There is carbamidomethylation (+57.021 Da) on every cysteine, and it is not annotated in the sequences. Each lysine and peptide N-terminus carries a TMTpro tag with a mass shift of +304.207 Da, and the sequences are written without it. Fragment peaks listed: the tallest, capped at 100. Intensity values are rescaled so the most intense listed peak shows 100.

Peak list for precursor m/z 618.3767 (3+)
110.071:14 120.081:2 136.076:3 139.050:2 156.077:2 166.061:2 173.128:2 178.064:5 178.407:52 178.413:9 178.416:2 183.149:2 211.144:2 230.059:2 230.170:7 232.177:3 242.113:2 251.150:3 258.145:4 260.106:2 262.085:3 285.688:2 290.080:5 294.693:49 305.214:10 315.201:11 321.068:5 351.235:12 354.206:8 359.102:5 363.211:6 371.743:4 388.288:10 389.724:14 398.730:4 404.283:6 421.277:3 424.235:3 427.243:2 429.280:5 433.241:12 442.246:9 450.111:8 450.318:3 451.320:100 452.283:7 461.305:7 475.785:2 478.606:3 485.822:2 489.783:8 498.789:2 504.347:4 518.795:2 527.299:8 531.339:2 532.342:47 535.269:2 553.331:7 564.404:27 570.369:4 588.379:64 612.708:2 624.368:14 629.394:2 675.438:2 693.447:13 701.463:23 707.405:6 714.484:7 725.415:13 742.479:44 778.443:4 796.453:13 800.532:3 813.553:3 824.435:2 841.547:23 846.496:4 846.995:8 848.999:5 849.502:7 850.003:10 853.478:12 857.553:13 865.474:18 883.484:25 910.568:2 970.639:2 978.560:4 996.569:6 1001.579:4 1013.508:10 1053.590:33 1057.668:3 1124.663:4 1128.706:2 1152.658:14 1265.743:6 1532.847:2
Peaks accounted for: 451.320 y1+ | 588.379 y2+ | 294.693 y2++ | 1053.590 b8+ | 883.484 b6+ | 701.463 y3+ | 865.474 b6-H2O+ | 1152.658 b9+ | 110.071 immonium H | 624.368 b3+ | 857.553 y5+ | 796.453 b5+ | 725.415 b4+ | 351.235 y3++ | 305.214 cleaved tag | 452.283 b1+ | 553.331 b2+ | 1265.743 b10+ | 707.405 b4-H2O+ | 996.569 b7+ | 429.280 y5++ | 778.443 b5-H2O+ | 570.369 y2-H2O+ | 258.145 SLG internal | 978.560 b7-H2O+ | 1124.663 a9+ | 800.532 y4+ | 251.150 IH internal | 1057.668 y7+ | 120.081 immonium F | 970.639 y6+ | 485.822 y6++ | 1128.706 y8+
Sequences that fit:
- FTATASLGVIHK - 99%
Monoisotopic mass: 1852.1068 Da
Precursor error: +0.8 ppm
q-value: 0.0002
Observed mass: 1852.108 Da
Order taken from the database: none

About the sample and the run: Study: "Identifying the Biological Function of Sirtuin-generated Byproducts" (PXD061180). Taxon: Homo sapiens. Recorded for this sample: strain: HCT116; material: cell lysate; extract: soluble fraction after 48-58 °C heat gradient; multiplexed treatments: water control, O-acetyl-ADP-ribose, ADP-ribose, nicotinamide, NAD, AMP (1 mM each). The peptides come from proteins digested with trypsin. Fragmentation was carried out by HCD, with Orbitrap Fusion Lumos as the instrument.